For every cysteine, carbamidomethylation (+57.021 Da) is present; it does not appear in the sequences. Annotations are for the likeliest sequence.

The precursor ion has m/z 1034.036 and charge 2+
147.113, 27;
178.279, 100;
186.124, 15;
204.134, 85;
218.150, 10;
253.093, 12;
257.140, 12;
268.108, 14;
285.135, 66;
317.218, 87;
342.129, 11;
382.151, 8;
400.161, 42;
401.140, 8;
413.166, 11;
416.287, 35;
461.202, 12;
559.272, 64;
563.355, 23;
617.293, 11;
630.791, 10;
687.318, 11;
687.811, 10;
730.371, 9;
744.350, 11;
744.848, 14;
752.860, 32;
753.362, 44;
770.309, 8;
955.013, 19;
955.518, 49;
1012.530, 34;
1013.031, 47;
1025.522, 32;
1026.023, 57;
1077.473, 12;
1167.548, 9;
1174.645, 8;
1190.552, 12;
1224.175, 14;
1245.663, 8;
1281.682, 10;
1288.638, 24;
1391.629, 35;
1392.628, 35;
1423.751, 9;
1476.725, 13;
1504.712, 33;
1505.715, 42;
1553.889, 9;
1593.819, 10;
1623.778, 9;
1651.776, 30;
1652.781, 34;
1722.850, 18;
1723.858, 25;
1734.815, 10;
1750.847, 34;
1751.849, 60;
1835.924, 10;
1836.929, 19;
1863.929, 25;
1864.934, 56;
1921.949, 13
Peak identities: 317.218 is y3, 204.134 is y2, 1751.849 is b16 isotope, 1026.023 is precursor-NH3(2+) isotope, 1864.934 is b17 isotope, 753.362 is b14(2+) isotope, 1505.715 is b14 isotope, 1392.628 is b13 isotope, 1391.629 is b13, 416.287 is y4, 1652.781 is b15 isotope, 1750.847 is b16, 1504.712 is b14, 1025.522 is precursor-NH3(2+), 752.860 is b14(2+), 1651.776 is b15, 147.113 is y1, 1863.929 is b17, 1723.858 is a16 isotope, 563.355 is y5, 955.013 is y18(2+), 1722.850 is a16, 186.124 is y2-H2O, 744.848 is b14-NH3(2+) isotope, 1476.725 is a14, 1077.473 is b10, 1190.552 is b11, 744.350 is b14-NH3(2+), 687.318 is b13-H2O(2+), 687.811 is b13-NH3(2+), 1623.778 is a15, 401.140 is b4
Top candidate: [+43.0058]-DANGNSFATRLSNIFVIGK
Confidence: 0.50
Competing matches: other, probability 0.50

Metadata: Species in the dataset: Homo sapiens and Mus musculus. The peptides come from proteins digested with trypsin. Fragmentation by HCD; spectra measured on Orbitrap Fusion Lumos.